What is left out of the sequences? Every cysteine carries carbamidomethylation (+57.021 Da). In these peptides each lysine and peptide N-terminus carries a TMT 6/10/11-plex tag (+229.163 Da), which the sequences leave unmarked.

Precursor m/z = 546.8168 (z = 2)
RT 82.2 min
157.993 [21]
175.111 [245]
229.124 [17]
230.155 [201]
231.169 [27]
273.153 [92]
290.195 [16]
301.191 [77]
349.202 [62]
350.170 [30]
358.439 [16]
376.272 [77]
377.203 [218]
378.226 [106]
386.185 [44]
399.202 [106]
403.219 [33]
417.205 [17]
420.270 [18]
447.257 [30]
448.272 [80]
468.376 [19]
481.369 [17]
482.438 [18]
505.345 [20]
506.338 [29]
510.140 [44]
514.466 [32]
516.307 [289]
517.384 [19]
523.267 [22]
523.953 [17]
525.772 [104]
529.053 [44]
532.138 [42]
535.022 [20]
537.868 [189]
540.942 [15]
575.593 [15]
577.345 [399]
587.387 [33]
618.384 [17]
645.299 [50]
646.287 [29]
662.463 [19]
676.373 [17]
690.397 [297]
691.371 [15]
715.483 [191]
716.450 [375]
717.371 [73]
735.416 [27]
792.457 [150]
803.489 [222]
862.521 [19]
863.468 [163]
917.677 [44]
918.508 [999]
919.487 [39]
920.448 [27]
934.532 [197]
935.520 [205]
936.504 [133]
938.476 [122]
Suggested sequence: AFEILDR [moderate, 75%]; FAELLDR [very weak, 25%]
Neutral mass: 1091.619 Da
Matched peaks for the first candidate: y3+ (403.219), a2+ (420.270), b2+ (448.272), y4+ (516.307), b4+ (690.397), b5+ (803.489), b6+ (918.508)

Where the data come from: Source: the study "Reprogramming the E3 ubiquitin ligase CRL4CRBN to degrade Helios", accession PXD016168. Taxonomy: Homo sapiens. Experimental condition: run type: fraction series; strain: Jurkat; material: cells; health: T-cell acute lymphoblastic leukemia cell line; time: 4 hours; tmt channels: vehicle (DMSO) x3, ALV1 1 µM, ALV2 1 µM; fraction: 6. Proteolysis: trypsin. The spectra come from Orbitrap Fusion Lumos, and fragmentation was by CID.